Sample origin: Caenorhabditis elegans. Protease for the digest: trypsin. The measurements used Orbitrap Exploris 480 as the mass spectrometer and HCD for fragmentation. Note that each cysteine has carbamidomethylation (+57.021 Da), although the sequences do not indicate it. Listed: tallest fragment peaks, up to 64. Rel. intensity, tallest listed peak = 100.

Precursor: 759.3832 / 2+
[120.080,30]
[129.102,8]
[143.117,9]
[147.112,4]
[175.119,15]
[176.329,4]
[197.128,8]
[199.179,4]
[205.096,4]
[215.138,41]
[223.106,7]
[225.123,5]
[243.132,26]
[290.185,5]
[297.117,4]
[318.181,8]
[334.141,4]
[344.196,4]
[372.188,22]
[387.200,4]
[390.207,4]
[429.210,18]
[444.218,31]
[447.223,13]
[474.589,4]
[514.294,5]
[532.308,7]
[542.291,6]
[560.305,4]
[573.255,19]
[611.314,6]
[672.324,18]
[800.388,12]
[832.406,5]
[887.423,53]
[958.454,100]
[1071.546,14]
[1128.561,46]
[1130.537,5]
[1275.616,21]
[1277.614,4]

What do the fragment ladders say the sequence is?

Precursor m/z 759.3832, charge 2+, neutral mass 1516.752 Da.

Reading from the C-terminal end, the y series starts at water plus a proton (19.018):
y1 175.119: +156.101 = R
y3 387.200: +212.081 = a gap consistent with D + P
y4 444.218: +57.018 = G
y5 573.255: +129.037 = E
y6 672.324: +99.069 = V
y7 800.388: +128.064 = Q
y8 887.423: +87.035 = S
y9 958.454: +71.031 = A
y10 1071.546: +113.092 = L/I
y11 1128.561: +57.015 = G
y12 1275.616: +147.055 = F
How far from the last y ion to MH+? 242.14 = a gap consistent with E + L/I, or K + N

b ions, from the N-terminus, starting at a proton (1.007):
b2 243.132: +242.125 = a gap consistent with E + L/I, or K + N
b3 390.207: +147.075 = F
b4 447.223: +57.016 = G
b5 560.305: +113.082 = L/I

So far the sequence reads [242.125 Da]FGLASQVEG[212.081 Da]R, with masses in place of the unread parts. Read L as L or I.

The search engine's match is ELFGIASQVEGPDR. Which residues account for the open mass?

EL accounts for the 242.125 gap (calc. 242.127).
PD accounts for the 212.081 gap (calc. 212.080).
Total: 1516.752 Da calculated, 1516.752 Da from the precursor.

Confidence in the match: confident, 99%
Interpreted peaks:
* 120.080 = imm. F
* 175.119 = y1+
* 205.096 = internal FG
* 215.138 = a2+
* 225.123 = b2-H2O+
* 243.132 = b2+
* 318.181 = internal LFG
* 372.188 = b3-H2O+
* 387.200 = y3+
* 390.207 = b3+
* 429.210 = b4-H2O+
* 444.218 = y4+
* 447.223 = b4+
* 532.308 = a5+
* 542.291 = b5-H2O+
* 560.305 = b5+
* 573.255 = y5+
* 672.324 = y6+
* 800.388 = y7+
* 887.423 = y8+
* 958.454 = y9+
* 1071.546 = y10+
* 1128.561 = y11+
* 1275.616 = y12+